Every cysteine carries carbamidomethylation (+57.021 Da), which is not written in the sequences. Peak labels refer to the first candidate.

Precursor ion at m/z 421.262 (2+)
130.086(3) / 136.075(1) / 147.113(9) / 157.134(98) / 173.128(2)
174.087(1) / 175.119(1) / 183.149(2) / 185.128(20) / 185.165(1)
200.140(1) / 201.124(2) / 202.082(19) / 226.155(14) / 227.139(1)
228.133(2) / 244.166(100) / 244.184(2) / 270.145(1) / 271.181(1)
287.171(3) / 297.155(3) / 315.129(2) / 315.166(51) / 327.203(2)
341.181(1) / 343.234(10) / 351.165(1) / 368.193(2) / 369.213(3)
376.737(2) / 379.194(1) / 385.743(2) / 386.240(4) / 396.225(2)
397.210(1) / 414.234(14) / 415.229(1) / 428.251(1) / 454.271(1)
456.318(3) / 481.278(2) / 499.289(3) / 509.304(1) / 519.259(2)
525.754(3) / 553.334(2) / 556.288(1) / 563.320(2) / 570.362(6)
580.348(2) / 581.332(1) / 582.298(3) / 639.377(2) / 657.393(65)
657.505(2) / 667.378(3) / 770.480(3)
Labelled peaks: 244.166 (y2); 157.134 (a2); 657.393 (y6); 315.166 (int. LSN); 185.128 (b2); 202.082 (int. SN); 226.155 (y2-H2O); 414.234 (int. SNLV); 343.234 (y3); 147.113 (y1); 570.362 (y5); 770.480 (y7); 130.086 (y1-NH3); 456.318 (y4); 499.289 (b5); 297.155 (int. LSN-H2O); 580.348 (b6-H2O); 481.278 (b5-H2O); 368.193 (b4-H2O); 201.124 (int. LS); 376.737 (y7-H2O(2+)); 385.743 (y7(2+)); 639.377 (y6-H2O); 228.133 (int. NL); 553.334 (y5-NH3); 327.203 (int. NLV); 173.128 (int. LS-CO); 428.251 (int. LSNL); 174.087 (int. SN-CO); 227.139 (y2-NH3); 200.140 (int. NL-CO); 581.332 (b6-NH3)
ID: ALSNLVPK
How sure: secure
PTMs: none | Elemental formula: C38H68N10O11 | Calculated monoisotopic mass: 840.5069 Da | Matched intensity: 90% | Bond coverage: 7 of 7 | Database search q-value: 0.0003 | Protein match: Extracellular sulfatase Sulf-2 (Sulf2, Q8CFG0) | Position in protein: 491-498

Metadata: The biological material was derived from Mus musculus. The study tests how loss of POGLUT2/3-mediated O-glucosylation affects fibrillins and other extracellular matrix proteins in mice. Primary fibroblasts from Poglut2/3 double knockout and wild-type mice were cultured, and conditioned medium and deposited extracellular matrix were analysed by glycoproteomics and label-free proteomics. The protease used was trypsin. Instrument: Q Exactive, HCD.